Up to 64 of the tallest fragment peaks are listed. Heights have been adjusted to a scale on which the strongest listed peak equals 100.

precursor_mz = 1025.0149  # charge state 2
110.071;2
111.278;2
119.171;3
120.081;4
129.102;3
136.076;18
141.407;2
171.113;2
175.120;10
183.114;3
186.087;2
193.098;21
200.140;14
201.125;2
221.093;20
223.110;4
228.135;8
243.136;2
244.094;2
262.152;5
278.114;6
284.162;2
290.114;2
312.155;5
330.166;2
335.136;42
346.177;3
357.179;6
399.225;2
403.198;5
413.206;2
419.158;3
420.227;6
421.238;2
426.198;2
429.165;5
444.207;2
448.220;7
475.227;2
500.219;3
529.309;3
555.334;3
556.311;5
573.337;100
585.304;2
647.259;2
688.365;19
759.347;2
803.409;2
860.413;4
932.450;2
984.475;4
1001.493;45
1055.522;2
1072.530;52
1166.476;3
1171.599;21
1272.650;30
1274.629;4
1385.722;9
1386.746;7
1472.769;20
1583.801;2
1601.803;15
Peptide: GYNIESLTVAPTDDPTLSR
Probability: 0.99
Other possibilities: -
Modified residues: none
Monoisotopic mass: 2048.0062 Da
Backbone bonds with an ion: 13 of 18
Measured neutral mass: 2048.015 Da
Fragment ions:
573.337: y5
1072.530: y10
1001.493: y9
335.136: b3
1272.650: y12
193.098: a2
1171.599: y11
221.093: b2
1472.769: y14
688.365: y6
136.076: imm. Y
1601.803: y15
200.140: internal NI-CO
175.120: y1
1385.722: y13
228.135: internal NI
448.220: b4
278.114: internal YN
357.179: internal NIE
420.227: a4
556.311: y5-NH3
262.152: y2
312.155: internal IES-H2O
429.165: internal PTDD
984.475: y9-NH3
860.413: b8-H2O
183.114: internal SL-H2O
171.113: internal VA
330.166: internal IES
201.125: internal SL
1583.801: y15-H2O
399.225: internal PTLS
243.136: internal IE

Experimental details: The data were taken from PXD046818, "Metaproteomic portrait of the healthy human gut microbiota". Re-analysis of ten public label-free fecal metaproteomics datasets from healthy adults across several countries, aiming to define core and variable gut microbial functions and taxon contributions to metabolic pathways. Results are rank-based or averaged across datasets because preparation and analytical methods differ. Conditions of this sample: organism: human gut metagenome; material: feces; clinical group: healthy. Proteins were subjected to digestion with trypsin. Spectra from orbitrap, fragmentation method HCD.